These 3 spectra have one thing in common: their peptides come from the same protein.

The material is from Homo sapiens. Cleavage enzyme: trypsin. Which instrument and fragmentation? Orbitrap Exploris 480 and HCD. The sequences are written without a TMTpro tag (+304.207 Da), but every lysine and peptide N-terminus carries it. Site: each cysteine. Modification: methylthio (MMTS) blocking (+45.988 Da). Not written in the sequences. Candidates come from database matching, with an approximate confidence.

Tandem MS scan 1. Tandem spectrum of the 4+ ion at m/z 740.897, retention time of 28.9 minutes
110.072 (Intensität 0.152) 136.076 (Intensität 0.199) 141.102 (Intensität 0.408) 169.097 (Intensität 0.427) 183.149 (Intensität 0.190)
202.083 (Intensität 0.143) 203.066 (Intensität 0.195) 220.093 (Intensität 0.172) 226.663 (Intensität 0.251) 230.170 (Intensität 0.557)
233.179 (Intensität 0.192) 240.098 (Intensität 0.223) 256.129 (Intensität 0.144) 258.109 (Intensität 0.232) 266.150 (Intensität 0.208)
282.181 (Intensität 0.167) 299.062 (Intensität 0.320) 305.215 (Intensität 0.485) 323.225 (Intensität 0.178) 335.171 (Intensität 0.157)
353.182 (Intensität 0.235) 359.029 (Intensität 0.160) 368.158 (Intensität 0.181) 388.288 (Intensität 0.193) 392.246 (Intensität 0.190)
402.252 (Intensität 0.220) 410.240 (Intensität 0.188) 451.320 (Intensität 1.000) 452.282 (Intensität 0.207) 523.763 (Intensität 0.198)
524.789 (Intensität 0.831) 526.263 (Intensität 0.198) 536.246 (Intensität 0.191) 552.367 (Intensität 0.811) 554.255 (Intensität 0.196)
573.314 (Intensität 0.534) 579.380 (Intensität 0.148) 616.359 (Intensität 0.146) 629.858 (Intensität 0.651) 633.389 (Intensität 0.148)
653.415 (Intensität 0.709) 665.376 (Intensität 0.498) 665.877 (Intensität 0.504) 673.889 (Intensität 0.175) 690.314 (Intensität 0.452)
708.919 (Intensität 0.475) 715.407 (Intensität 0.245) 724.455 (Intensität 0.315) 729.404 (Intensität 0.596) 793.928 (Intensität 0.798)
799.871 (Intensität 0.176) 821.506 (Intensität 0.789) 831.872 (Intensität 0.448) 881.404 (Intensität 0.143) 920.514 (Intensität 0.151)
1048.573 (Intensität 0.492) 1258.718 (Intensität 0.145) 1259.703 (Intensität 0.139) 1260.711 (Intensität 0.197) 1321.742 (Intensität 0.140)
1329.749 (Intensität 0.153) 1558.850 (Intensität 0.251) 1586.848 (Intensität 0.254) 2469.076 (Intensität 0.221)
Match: RATASEQPLAQEPPASGGSPATTK (prob. 99%)
Fragment annotation: 451.320 [y1], 552.367 [y2], 653.415 [y3], 724.455 [y4], 821.506 [y5], 920.514 [b6], 1048.573 [b7], 524.789 [b7^2], 573.314 [b8^2], 1258.718 [b9], 629.858 [b9^2], 1329.749 [b10], 665.376 [b10^2], 729.404 [b11^2], 1586.848 [b12], 793.928 [b12^2], 402.252 [y5-18^2], 1259.703 [y11-18], 1558.850 [a12], 141.102 [int. PA-28], 169.097 [int. PA], 202.083 [int. SGG], 240.098 [int. EQ-18], 256.129 [int. PAS], 258.109 [int. EQ], 266.150 [int. PPA], 282.181 [int. PLA], 353.182 [int. PPAS], 410.240 [int. QPLA], 305.215 [intact tag], 665.877 [b10^2 M+1], 1260.711 [y11-18 M+1]

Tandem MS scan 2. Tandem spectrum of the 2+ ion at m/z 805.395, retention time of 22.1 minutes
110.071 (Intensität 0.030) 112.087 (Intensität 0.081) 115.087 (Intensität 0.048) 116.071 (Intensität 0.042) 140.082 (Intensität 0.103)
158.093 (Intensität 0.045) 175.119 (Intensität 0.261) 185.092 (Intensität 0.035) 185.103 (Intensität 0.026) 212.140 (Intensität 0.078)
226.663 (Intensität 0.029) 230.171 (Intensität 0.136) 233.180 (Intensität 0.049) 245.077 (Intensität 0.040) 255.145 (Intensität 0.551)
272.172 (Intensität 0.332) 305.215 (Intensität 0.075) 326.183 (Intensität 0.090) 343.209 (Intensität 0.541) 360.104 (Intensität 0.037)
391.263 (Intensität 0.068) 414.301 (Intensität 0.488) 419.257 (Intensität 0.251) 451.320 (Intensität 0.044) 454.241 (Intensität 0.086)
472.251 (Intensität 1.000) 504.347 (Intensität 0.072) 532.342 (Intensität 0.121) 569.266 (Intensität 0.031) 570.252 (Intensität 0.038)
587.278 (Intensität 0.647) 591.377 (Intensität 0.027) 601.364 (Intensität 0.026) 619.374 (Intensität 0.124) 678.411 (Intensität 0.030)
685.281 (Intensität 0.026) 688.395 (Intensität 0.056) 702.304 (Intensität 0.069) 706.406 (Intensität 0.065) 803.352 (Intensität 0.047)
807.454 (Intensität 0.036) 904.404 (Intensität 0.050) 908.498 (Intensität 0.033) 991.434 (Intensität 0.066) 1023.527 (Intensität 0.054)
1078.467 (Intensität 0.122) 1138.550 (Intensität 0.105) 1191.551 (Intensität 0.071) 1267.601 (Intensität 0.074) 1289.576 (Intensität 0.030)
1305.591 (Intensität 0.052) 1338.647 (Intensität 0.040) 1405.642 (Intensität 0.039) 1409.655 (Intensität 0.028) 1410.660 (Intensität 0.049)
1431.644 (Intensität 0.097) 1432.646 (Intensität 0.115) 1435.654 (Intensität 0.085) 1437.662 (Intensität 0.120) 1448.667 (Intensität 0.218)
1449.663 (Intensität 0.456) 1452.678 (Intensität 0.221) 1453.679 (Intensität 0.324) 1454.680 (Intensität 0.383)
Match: NLSSTTDDEAPR (prob. 99%)
Fragment annotation: 175.119 [y1], 272.172 [y2], 343.209 [y3], 472.251 [y4], 587.278 [y5], 702.304 [y6], 803.352 [y7], 904.404 [y8], 991.434 [y9], 1078.467 [y10], 1191.551 [y11], 419.257 [b1], 532.342 [b2], 619.374 [b3], 706.406 [b4], 807.454 [b5], 908.498 [b6], 1023.527 [b7], 1138.550 [b8], 1267.601 [b9], 1338.647 [b10], 158.093 [y1-17], 255.145 [y2-17], 326.183 [y3-17], 454.241 [y4-18], 569.266 [y5-18], 570.252 [y5-17], 685.281 [y6-17], 601.364 [b3-18], 688.395 [b4-18], 391.263 [a1], 504.347 [a2], 591.377 [a3], 678.411 [a4], 245.077 [int. DE], 360.104 [int. DDE], 112.087 [imm(R-17)], 305.215 [intact tag]

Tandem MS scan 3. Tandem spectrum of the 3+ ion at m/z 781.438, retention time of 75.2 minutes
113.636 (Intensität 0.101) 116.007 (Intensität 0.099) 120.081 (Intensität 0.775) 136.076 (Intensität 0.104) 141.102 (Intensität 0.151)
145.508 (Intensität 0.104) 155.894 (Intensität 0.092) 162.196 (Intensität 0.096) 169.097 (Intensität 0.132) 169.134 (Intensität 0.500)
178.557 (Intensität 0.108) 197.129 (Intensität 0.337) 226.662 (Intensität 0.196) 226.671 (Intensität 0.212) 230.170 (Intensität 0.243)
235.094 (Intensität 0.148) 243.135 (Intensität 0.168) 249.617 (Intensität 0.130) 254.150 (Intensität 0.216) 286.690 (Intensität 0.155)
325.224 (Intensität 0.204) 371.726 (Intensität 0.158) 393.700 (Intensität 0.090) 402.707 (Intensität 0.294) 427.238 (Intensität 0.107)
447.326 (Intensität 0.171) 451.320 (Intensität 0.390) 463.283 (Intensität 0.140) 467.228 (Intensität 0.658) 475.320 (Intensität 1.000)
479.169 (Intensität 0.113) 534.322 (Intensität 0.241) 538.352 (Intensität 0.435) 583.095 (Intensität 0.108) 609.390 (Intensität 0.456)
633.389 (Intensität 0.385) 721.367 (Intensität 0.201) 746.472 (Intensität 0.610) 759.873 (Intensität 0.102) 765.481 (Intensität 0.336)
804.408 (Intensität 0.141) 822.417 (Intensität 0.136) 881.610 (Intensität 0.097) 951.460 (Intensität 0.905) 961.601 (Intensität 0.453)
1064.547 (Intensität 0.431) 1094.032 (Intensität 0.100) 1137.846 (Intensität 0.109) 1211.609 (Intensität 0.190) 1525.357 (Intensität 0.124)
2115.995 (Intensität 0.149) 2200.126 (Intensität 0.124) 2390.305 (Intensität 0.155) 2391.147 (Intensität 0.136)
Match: GLPCTELFVAPVGVASK (prob. 99%)
Fragment annotation: 451.320 [y1], 538.352 [y2], 609.390 [y3], 765.481 [y5], 961.601 [y7], 475.320 [b2], 721.367 [b4], 822.417 [b5], 951.460 [b6], 1064.547 [b7], 1211.609 [b8], 804.408 [b5-18], 447.326 [a2], 141.102 [int. AP-28], 169.097 [int. AP], 169.134 [int. PV-28], 197.129 [int. PV], 243.135 [int. EL], 254.150 [int. PVG], 120.081 [imm(F)]

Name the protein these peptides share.
Ladinin-1 (LAD1, O00515).

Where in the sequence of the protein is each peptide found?
NLSSTTDDEAPR (36-47), RATASEQPLAQEPPASGGSPATTK (283-306), GLPCTELFVAPVGVASK (425-441).

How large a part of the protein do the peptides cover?
10% (53 of 517 residues).